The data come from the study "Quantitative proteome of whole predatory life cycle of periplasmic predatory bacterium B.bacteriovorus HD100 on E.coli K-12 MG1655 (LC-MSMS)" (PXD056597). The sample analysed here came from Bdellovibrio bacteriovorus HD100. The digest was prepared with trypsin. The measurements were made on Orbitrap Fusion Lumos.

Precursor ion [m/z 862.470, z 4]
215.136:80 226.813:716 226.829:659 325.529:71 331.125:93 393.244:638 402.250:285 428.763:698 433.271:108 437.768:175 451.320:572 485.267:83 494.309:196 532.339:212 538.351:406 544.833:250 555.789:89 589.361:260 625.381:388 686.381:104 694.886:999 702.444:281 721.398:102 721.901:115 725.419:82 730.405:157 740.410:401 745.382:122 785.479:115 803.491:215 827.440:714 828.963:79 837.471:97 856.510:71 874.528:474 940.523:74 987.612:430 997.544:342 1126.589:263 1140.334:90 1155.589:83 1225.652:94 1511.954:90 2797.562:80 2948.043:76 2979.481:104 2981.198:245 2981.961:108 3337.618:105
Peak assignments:
- y1 +K[TMTpro], 451.320
- y2 +S, 538.351
- y3 +S, 625.381
- y4 +D, 740.410
- y5 +S, 827.440
- y6 +L, 940.523
- y7 +G, 997.544
- y8 +E, 1126.589
- y9 +V, 1225.652
- b2 +[TMTpro]-GA, 433.271
- b3 +V, 532.339
- b4 +G, 589.361
- b5 +L, 702.444
- b6 +T, 803.491
- b7 +A, 874.528
- b8 +I, 987.612
- b6-H2O, 785.479
- b7-H2O, 856.510
- b28-NH3, 2979.481
- int LT, 215.136
- int TDN, 331.125
First choice: [TMTpro]-GAVGLTAITDNAALTYLGSQVEGLSDSSK[TMTpro] (99%)
Theoretical neutral mass: 3445.8437 Da
Bonds covered: 16 of 28
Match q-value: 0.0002
Taxon: Bdellovibrio bacteriovorus
Precursor neutral mass: 3445.851 Da